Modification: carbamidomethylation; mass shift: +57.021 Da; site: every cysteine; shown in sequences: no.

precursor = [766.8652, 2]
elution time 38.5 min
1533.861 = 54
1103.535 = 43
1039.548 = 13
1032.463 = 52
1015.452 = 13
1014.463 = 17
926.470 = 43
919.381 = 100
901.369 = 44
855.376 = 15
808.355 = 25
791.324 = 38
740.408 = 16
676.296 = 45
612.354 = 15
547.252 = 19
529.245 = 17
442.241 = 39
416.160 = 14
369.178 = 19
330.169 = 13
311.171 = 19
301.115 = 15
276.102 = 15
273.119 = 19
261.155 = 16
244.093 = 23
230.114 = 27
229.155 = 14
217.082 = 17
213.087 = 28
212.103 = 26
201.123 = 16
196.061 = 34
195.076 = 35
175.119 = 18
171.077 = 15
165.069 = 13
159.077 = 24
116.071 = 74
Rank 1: M(+15.99)QGTLEDQIISANP (secure, 99%)
Modified residues: oxidation on M1
Theoretical neutral mass: 1531.7188 Da
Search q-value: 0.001
Peptide ends: one end was not made by the enzyme
Residues the ladder does not order: M1-Q2, G3-L5, I10-A12
Fragment ions:
1533.861 = 54 (n/a)
1103.535 = 43 (n/a)
1039.548 = 13 (n/a)
1032.463 = 52 (b_9)
1015.452 = 13 (b_9-NH3)
1014.463 = 17 (b_9-H2O)
926.470 = 43 (n/a)
919.381 = 100 (b_8)
901.369 = 44 (b_8-H2O)
855.376 = 15 (n/a)
808.355 = 25 (n/a)
791.324 = 38 (b_7)
740.408 = 16 (n/a)
676.296 = 45 (b_6)
612.354 = 15 (n/a)
547.252 = 19 (b_5)
529.245 = 17 (b_5-H2O)
442.241 = 39 (n/a)
416.160 = 14 (b_4-H2O)
369.178 = 19 (n/a)
330.169 = 13 (n/a)
311.171 = 19 (n/a)
301.115 = 15 (n/a)
276.102 = 15 (b_2)
273.119 = 19 (internal-SAN)
261.155 = 16 (n/a)
244.093 = 23 (internal-DQ)
230.114 = 27 (y_2)
229.155 = 14 (n/a)
217.082 = 17 (n/a)
213.087 = 28 (y_2-NH3)
212.103 = 26 (y_2-H2O)
201.123 = 16 (internal-IS)
196.061 = 34 (n/a)
195.076 = 35 (n/a)
175.119 = 18 (n/a)
171.077 = 15 (n/a)
165.069 = 13 (n/a)
159.077 = 24 (internal-GT)
116.071 = 74 (y_1)

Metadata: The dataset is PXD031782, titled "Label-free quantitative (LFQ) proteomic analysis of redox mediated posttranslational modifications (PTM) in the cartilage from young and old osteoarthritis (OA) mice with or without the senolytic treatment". The origin of the sample is Mus musculus. Sample conditions: strain: C57BL/6; material: knee joint cartilage; health: osteoarthritis (anterior cruciate ligament transection). The peptides come from proteins digested with trypsin. The data come from Q Exactive HF.